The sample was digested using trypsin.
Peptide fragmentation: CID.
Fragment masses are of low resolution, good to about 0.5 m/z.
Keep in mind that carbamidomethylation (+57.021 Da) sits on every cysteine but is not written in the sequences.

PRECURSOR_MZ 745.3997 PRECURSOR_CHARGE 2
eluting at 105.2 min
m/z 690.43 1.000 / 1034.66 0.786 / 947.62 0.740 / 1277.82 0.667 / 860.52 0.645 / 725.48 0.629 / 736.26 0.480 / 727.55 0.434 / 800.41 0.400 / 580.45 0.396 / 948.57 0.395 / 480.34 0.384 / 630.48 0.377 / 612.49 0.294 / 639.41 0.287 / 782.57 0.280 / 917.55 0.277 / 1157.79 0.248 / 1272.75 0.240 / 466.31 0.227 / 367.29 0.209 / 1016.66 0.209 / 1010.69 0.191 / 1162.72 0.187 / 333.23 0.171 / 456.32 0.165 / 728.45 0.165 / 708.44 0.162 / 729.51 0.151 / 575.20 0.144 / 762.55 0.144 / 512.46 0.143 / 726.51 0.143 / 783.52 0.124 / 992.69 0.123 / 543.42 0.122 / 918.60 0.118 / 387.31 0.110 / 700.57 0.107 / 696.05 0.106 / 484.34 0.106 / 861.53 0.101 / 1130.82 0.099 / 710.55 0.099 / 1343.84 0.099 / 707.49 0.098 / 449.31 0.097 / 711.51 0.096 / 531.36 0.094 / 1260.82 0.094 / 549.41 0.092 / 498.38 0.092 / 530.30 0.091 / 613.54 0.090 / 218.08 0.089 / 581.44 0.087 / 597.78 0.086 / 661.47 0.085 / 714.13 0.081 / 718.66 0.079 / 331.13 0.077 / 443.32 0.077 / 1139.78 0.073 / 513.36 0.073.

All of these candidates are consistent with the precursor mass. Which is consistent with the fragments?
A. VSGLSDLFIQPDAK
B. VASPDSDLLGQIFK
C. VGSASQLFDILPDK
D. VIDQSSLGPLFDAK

Candidate D. Matched b and y fragment ions: 7 for A, 2 for B, 5 for C and 20 for D.

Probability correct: 0.99
Peak identities: 333.23 = y3, 456.32 = b4, 480.34 = y4, 543.42 = b5, 612.49 = b6-H2O, 613.54 = b6-H2O 13C, 630.48 = b6, 639.41 = y12++, 690.43 = y6, 696.05 = y13++, 725.48 = b7-H2O, 736.26 = prec-H2O++, 782.57 = b8-H2O, 800.41 = b8, 860.52 = y8, 861.53 = y8 13C, 947.62 = y9, 948.57 = y9 13C, 992.69 = b10-H2O, 1010.69 = b10, 1016.66 = y10-H2O, 1034.66 = y10, 1139.78 = b11-H2O, 1157.79 = b11, 1162.72 = y11, 1272.75 = b12, 1277.82 = y12, 1343.84 = b13